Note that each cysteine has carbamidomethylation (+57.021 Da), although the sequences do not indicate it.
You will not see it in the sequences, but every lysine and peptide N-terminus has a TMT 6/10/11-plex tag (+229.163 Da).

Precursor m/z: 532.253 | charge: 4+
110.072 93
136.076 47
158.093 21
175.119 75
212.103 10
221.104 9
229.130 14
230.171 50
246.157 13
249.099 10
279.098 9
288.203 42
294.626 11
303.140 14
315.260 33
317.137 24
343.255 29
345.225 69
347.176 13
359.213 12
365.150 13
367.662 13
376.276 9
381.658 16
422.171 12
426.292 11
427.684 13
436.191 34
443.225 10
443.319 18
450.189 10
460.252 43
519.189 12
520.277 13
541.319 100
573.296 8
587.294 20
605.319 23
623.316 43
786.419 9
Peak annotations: 541.319 b3-CH4SO, 110.072 imm(H), 175.119 y1, 345.225 y3, 230.171 whole tag, 136.076 imm(Y), 460.252 y4, 623.316 y5, 315.260 a1, 343.255 b1, 605.319 b3, 158.093 y1-NH3, 229.130 y2-NH3, 246.157 y2, 426.292 b2-CH4SO, 443.225 y4-NH3, 212.103 int PN, 279.098 int YD
Leading candidate: IM(+15.99)DPNIVGNEHYDVAR plus a calcium ion in place of two protons (+37.947 Da), site not determined, 40%
Measured neutral mass: 2124.983 Da

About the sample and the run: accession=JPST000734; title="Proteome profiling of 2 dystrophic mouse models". The sample is from Mus musculus. Conditions of this sample: strain: C57BL/6 background; material: tibialis anterior muscle; health: mixed: healthy and Duchenne muscular dystrophy models; time: 16 weeks of age; multiplexed genotypes: wild type, mdx, mdx52 (3 mice each); fraction: IEF fraction 41. Proteins were digested with trypsin. The instrument was Q Exactive, and the fragmentation method was HCD.